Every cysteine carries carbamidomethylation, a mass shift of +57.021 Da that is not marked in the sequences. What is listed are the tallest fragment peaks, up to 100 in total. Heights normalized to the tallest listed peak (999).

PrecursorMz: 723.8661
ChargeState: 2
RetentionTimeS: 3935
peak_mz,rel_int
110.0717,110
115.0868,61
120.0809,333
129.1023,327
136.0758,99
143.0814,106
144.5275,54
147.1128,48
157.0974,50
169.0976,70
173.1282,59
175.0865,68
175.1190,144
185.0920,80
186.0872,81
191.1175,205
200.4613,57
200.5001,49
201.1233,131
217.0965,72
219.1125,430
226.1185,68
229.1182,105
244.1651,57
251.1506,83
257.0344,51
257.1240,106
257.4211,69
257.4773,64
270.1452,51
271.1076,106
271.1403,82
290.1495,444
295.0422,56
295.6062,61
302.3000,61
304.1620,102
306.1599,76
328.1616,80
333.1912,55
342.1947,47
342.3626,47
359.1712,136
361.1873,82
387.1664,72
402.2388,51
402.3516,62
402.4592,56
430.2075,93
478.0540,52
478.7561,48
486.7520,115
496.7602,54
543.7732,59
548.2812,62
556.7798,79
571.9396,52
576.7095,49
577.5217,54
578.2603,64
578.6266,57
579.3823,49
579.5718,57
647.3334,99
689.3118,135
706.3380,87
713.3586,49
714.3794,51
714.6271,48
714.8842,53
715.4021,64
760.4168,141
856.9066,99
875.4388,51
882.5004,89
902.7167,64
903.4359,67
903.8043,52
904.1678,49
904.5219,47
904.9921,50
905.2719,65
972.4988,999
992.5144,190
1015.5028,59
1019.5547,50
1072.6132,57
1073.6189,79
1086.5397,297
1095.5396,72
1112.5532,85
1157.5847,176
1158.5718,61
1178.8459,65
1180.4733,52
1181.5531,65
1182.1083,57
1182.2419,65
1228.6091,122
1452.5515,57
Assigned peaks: y1 (175.1190), y2 (304.1620), y5 (647.3334), y6 (760.4168), y7 (875.4388), y8 (972.4988), y8²⁺ (486.7520), y9 (1086.5397), y9²⁺ (543.7732), y10 (1157.5847), y11 (1228.6091), b2 (219.1125), b3 (290.1495), b4 (361.1873), a2 (191.1175), a4 (333.1912), int(AAN) (257.1240), int(AAAN) (328.1616), immonium F (120.0809)
Top hit: FAAANPDLTLEER [99%]
PTMs: none | Theoretical neutral mass: 1445.7151 Da | Intensity explained: 41% | Bond coverage: 9 of 12 | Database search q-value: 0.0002 | Protein match: Acetyl CoA carboxylase (A0A0F7SL53) | Taxon: Phaffia rhodozyma | Residues the ladder does not order: F1-A2, T9-E11

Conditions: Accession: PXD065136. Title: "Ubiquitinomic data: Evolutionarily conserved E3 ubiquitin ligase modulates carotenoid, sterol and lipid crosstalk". Species: Phaffia rhodozyma. The proteins had been digested by trypsin. Acquisition: HCD on Q Exactive HF-X.